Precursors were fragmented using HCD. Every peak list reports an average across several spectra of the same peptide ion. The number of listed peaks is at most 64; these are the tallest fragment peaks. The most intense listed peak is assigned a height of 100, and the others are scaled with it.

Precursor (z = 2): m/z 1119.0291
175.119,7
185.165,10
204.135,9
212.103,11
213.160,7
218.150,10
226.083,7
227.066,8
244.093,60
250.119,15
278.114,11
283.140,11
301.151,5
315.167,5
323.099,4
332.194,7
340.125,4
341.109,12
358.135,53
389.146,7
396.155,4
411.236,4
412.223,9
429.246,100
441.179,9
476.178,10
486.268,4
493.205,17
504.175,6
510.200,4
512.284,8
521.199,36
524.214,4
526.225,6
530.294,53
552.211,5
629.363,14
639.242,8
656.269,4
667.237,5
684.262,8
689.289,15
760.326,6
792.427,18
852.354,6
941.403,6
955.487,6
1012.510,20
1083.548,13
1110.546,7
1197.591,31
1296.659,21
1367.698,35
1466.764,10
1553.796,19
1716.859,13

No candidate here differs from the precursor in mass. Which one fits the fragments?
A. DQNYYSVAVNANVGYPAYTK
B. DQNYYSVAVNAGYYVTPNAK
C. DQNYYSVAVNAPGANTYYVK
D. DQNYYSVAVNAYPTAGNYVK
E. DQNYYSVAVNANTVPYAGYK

Selected: B, DQNYYSVAVNAGYYVTPNAK.

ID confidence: firm, 99%
Peak annotations: {"internal PN": 212.103, "y2": 218.150, "b2-H2O": 226.083, "b2-NH3": 227.066, "b2": 244.093, "internal NY-CO": 250.119, "internal NY": 278.114, "internal PNA": 283.140, "y3-NH3": 315.167, "y3": 332.194, "b3-H2O": 340.125, "b3-NH3": 341.109, "b3": 358.135, "y4-H2O": 411.236, "y4-NH3": 412.223, "y4": 429.246, "internal NYY": 441.179, "a4": 493.205, "b4-NH3": 504.175, "y5-H2O": 512.284, "b4": 521.199, "y5": 530.294, "y6": 629.363, "a5": 656.269, "b5-NH3": 667.237, "b5": 684.262, "y7": 792.427, "b7-H2O": 852.354, "b8": 941.403, "y8": 955.487, "y9": 1012.510, "y10": 1083.548, "y11": 1197.591, "y12": 1296.659, "y13": 1367.698, "y14": 1466.764, "y15": 1553.796, "y16": 1716.859}